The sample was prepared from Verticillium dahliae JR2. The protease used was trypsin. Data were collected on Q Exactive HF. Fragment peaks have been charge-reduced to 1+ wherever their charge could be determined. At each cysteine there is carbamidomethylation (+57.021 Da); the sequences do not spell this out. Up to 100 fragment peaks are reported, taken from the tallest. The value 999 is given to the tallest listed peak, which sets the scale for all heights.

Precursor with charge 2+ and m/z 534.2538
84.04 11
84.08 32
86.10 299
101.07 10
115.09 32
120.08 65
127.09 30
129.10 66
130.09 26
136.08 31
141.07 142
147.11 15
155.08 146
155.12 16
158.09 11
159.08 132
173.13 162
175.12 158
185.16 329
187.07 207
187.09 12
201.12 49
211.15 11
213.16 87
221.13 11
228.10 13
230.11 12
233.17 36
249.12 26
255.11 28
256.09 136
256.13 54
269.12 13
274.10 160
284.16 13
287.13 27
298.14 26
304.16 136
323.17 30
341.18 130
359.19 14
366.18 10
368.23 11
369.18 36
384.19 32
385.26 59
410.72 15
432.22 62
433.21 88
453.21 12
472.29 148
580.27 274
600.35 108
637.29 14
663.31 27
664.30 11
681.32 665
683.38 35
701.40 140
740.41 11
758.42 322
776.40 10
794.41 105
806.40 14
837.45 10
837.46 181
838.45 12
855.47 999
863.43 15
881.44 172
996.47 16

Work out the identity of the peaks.
y1	175.12
y2	304.16
y3	433.21
y4	580.27
y5	681.32
y6	794.41
y7	881.44
y8	996.47
b2	187.07
b3	274.10
y1-NH3	158.09
y2-NH3	287.13
y5-H2O	663.31
y5-NH3	664.30
y6-H2O	776.40
y7-H2O	863.43
y7-H2O++	432.22
b3-H2O	256.09
b4-H2O	369.18
a2	159.08
internal SL-CO	173.13
internal SL	201.12
internal TF-CO	221.13
internal TF	249.12
Imm-E-H2O	84.04
Imm-L/I	86.10
Imm-F	120.08

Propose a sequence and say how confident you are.
ADSLTFEER (99%)